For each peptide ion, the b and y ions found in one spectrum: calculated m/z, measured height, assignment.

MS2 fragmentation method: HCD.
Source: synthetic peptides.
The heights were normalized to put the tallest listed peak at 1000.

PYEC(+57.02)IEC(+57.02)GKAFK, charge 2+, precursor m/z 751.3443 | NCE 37
> 147.113 Th / 1000 "y1+"
> 261.123 Th / 752 "b2+"
> 294.181 Th / 262 "y2+"
> 365.218 Th / 227 "y3+"
> 390.166 Th / 426 "b3+"
> 493.313 Th / 112 "y4+"
> 550.197 Th / 283 "b4+"
> 550.335 Th / 194 "y5+"
> 556.765 Th / 32 "y9++"
> 663.281 Th / 68 "b5+"
> 710.365 Th / 338 "y6+"
> 792.323 Th / 51 "b6+"
> 839.408 Th / 315 "y7+"
> 952.492 Th / 163 "y8+"
> 1112.523 Th / 231 "y9+"
> 1241.565 Th / 239 "y10+"
> 1404.629 Th / 149 "y11+"

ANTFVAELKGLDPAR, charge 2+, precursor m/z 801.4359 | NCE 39
> 175.119 Th / 188 "y1+"
> 186.087 Th / 169 "b2+"
> 246.156 Th / 9 "y2+"
> 287.135 Th / 191 "b3+"
> 343.209 Th / 1000 "y3+"
> 378.722 Th / 8 "y7++"
> 434.203 Th / 20 "b4+"
> 435.264 Th / 4 "y8++"
> 458.236 Th / 18 "y4+"
> 499.785 Th / 2 "y9++"
> 533.272 Th / 9 "b5+"
> 535.304 Th / 7 "y10++"
> 571.320 Th / 10 "y5+"
> 584.838 Th / 4 "y11++"
> 604.309 Th / 5 "b6+"
> 628.341 Th / 82 "y6+"
> 658.372 Th / 2 "y12++"
> 733.352 Th / 3 "b7+"
> 756.436 Th / 56 "y7+"
> 869.520 Th / 52 "y8+"
> 998.563 Th / 43 "y9+"
> 1031.552 Th / 1 "b10+"
> 1069.600 Th / 107 "y10+"
> 1168.668 Th / 53 "y11+"
> 1259.663 Th / 2 "b12+"
> 1315.737 Th / 18 "y12+"
> 1416.785 Th / 6 "y13+"

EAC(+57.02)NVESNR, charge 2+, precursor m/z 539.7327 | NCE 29
> 175.119 Th / 99 "y1+"
> 289.162 Th / 46 "y2+"
> 376.194 Th / 398 "y3+"
> 439.693 Th / 268 "y7++"
> 475.161 Th / 354 "b4+"
> 505.237 Th / 1000 "y4+"
> 604.305 Th / 270 "y5+"
> 718.348 Th / 495 "y6+"
> 878.378 Th / 268 "y7+"

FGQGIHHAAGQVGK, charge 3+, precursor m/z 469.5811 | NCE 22
> 147.113 Th / 20 "y1+"
> 204.134 Th / 31 "y2+"
> 205.097 Th / 157 "b2+"
> 303.203 Th / 16 "y3+"
> 315.682 Th / 5 "y7++"
> 333.156 Th / 76 "b3+"
> 384.212 Th / 89 "y8++"
> 389.193 Th / 53 "b7++"
> 390.177 Th / 16 "b4+"
> 424.712 Th / 56 "b8++"
> 452.741 Th / 149 "y9++"
> 460.230 Th / 24 "b9++"
> 488.283 Th / 37 "y5+"
> 503.261 Th / 14 "b5+"
> 509.283 Th / 38 "y10++"
> 537.794 Th / 591 "y11++"
> 552.770 Th / 38 "b11++"
> 559.320 Th / 75 "y6+"
> 601.823 Th / 355 "y12++"
> 630.334 Th / 1000 "y13++"
> 640.320 Th / 45 "b6+"
> 767.416 Th / 32 "y8+"
> 777.379 Th / 6 "b7+"
> 1104.533 Th / 4 "b11+"

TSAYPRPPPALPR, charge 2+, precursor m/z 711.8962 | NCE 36
> 175.119 Th / 260 "y1+"
> 189.087 Th / 53 "b2+"
> 260.124 Th / 218 "b3+"
> 272.172 Th / 208 "y2+"
> 325.703 Th / 48 "y6++"
> 374.229 Th / 207 "y7++"
> 387.201 Th / 27 "b7++"
> 423.187 Th / 41 "b4+"
> 500.806 Th / 178 "y9++"
> 520.240 Th / 97 "b5+"
> 553.346 Th / 91 "y5+"
> 617.856 Th / 39 "y11++"
> 650.398 Th / 115 "y6+"
> 676.341 Th / 435 "b6+"
> 747.451 Th / 1000 "y7+"
> 1038.537 Th / 293 "b10+"
> 1151.621 Th / 378 "b11+"

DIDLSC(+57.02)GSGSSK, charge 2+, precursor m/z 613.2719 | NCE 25
> 147.113 Th / 25 "y1+"
> 229.118 Th / 391 "b2+"
> 234.145 Th / 18 "y2+"
> 321.177 Th / 20 "y3+"
> 344.145 Th / 756 "b3+"
> 378.198 Th / 42 "y4+"
> 441.703 Th / 33 "y9++"
> 457.229 Th / 115 "b4+"
> 465.230 Th / 29 "y5+"
> 499.216 Th / 62 "y10++"
> 522.252 Th / 130 "y6+"
> 544.261 Th / 68 "b5+"
> 682.282 Th / 324 "y7+"
> 769.315 Th / 891 "y8+"
> 882.399 Th / 318 "y9+"
> 997.425 Th / 1000 "y10+"

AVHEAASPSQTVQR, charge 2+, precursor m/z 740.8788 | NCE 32
> 171.113 Th / 16 "b2+"
> 175.119 Th / 89 "y1+"
> 303.178 Th / 29 "y2+"
> 308.172 Th / 651 "b3+"
> 402.246 Th / 19 "y3+"
> 437.214 Th / 425 "b4+"
> 503.294 Th / 42 "y4+"
> 508.251 Th / 372 "b5+"
> 579.289 Th / 237 "b6+"
> 631.352 Th / 20 "y5+"
> 655.826 Th / 895 "y12++"
> 666.321 Th / 144 "b7+"
> 705.360 Th / 34 "y13++"
> 718.384 Th / 38 "y6+"
> 815.437 Th / 793 "y7+"
> 902.469 Th / 654 "y8+"
> 973.506 Th / 671 "y9+"
> 1044.543 Th / 1000 "y10+"
> 1173.586 Th / 767 "y11+"
> 1310.645 Th / 56 "y12+"

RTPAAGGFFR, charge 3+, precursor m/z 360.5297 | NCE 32
> 175.119 Th / 310 "y1+"
> 178.108 Th / 29 "b3++"
> 213.627 Th / 12 "b4++"
> 235.132 Th / 75 "y3++"
> 249.145 Th / 10 "b5++"
> 258.156 Th / 607 "b2+"
> 263.642 Th / 7 "y4++"
> 277.656 Th / 12 "b6++"
> 306.167 Th / 38 "b7++"
> 322.187 Th / 450 "y2+"
> 355.209 Th / 26 "b3+"
> 426.246 Th / 1000 "b4+"
> 453.235 Th / 11 "b9++"
> 497.283 Th / 115 "b5+"
> 526.277 Th / 235 "y4+"
> 554.305 Th / 37 "b6+"
> 583.299 Th / 638 "y5+"
> 611.326 Th / 40 "b7+"
> 654.336 Th / 199 "y6+"
> 725.373 Th / 16 "y7+"

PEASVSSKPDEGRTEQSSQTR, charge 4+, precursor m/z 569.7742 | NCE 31
> 175.119 Th / 14 "y1+"
> 227.103 Th / 267 "b2+"
> 276.167 Th / 5 "y2+"
> 298.140 Th / 141 "b3+"
> 385.172 Th / 54 "b4+"
> 393.703 Th / 14 "b8++"
> 404.225 Th / 6 "y3+"
> 442.230 Th / 7 "b9++"
> 484.240 Th / 37 "b5+"
> 491.257 Th / 13 "y4+"
> 497.566 Th / 369 "y13+++"
> 499.743 Th / 19 "b10++"
> 524.250 Th / 4 "b15+++"
> 540.264 Th / 44 "y14+++"
> 564.264 Th / 19 "b11++"
> 566.936 Th / 5 "b16+++"
> 569.275 Th / 51 "y15+++"
> 571.272 Th / 27 "b6+"
> 575.284 Th / 106 "y10++"
> 578.289 Th / 21 "y5+"
> 598.286 Th / 130 "y16+++"
> 631.308 Th / 110 "y17+++"
> 639.805 Th / 194 "y11++"
> 658.304 Th / 28 "b7+"
> 660.319 Th / 221 "y18+++"
> 683.998 Th / 737 "y19+++"
> 697.319 Th / 143 "y12++"
> 706.348 Th / 18 "y6+"
> 721.350 Th / 99 "b14++"
> 727.012 Th / 372 "y20+++"
> 745.845 Th / 1000 "y13++"
> 785.871 Th / 13 "b15++"
> 786.399 Th / 38 "b8+"
> 809.893 Th / 29 "y14++"
> 853.409 Th / 45 "y15++"
> 896.925 Th / 89 "y16++"
> 936.438 Th / 7 "y8+"
> 946.459 Th / 12 "y17++"
> 989.975 Th / 7 "y18++"

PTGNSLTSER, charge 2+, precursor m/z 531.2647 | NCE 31
> 175.119 Th / 129 "y1+"
> 199.108 Th / 418 "b2+"
> 256.129 Th / 67 "b3+"
> 304.162 Th / 25 "y2+"
> 370.172 Th / 109 "b4+"
> 391.194 Th / 111 "y3+"
> 457.204 Th / 50 "b5+"
> 482.738 Th / 59 "y9++"
> 492.241 Th / 257 "y4+"
> 570.288 Th / 19 "b6+"
> 605.325 Th / 213 "y5+"
> 671.336 Th / 14 "b7+"
> 692.357 Th / 256 "y6+"
> 806.400 Th / 138 "y7+"
> 863.422 Th / 1000 "y8+"
> 964.469 Th / 781 "y9+"

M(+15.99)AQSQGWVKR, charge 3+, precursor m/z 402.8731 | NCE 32
> 152.111 Th / 11 "y2++"
> 175.119 Th / 647 "y1+"
> 201.645 Th / 99 "y3++"
> 219.080 Th / 99 "b2+"
> 294.684 Th / 104 "y4++"
> 303.214 Th / 583 "y2+"
> 323.195 Th / 194 "y5++"
> 347.138 Th / 64 "b3+"
> 402.282 Th / 1000 "y3+"
> 430.741 Th / 215 "y7++"
> 434.170 Th / 32 "b4+"
> 494.770 Th / 50 "y8++"
> 530.288 Th / 47 "y9++"
> 588.362 Th / 294 "y4+"
> 645.383 Th / 766 "y5+"
> 773.442 Th / 166 "y6+"
> 860.474 Th / 281 "y7+"